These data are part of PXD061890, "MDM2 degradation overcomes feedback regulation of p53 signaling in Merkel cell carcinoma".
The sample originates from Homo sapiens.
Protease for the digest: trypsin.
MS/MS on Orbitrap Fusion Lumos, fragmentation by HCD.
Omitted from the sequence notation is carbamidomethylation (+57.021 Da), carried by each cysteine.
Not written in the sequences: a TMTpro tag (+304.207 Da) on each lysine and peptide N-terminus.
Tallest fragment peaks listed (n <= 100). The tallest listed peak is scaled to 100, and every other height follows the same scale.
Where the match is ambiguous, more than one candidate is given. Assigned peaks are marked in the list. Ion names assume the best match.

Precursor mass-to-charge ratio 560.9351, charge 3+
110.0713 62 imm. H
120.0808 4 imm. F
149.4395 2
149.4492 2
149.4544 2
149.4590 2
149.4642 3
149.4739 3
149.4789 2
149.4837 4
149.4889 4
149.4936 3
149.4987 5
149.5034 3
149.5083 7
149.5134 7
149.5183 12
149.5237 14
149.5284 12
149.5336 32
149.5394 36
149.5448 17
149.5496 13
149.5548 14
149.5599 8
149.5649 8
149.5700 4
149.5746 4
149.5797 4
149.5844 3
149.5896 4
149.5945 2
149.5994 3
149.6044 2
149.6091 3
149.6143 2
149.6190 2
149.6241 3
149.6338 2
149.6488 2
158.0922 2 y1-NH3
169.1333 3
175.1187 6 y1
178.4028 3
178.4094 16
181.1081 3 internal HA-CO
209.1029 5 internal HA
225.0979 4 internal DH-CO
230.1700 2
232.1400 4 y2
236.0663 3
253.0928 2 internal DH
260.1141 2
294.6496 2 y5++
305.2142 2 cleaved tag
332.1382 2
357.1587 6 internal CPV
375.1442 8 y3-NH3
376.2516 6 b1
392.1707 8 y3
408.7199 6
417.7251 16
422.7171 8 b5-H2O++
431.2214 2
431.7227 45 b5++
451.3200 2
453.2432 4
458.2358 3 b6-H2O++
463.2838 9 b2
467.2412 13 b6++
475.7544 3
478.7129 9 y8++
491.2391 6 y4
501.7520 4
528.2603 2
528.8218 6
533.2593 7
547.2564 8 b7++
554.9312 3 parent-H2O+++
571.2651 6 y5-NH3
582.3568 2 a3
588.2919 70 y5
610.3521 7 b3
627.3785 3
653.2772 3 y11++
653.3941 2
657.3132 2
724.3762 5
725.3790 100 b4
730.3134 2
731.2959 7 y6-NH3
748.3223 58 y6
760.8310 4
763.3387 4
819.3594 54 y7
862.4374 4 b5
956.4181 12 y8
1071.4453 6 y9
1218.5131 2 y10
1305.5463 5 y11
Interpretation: ASFDHACPVCGR (99%)
Elemental formula: C64[13C]7H110N20[15N]2O21S2
Calculated monoisotopic mass: 1679.7833 Da
Mass error: +0.1 ppm
Bond coverage: 11 of 11
Neutral mass: 1679.783 Da
Stretches of unproven order: none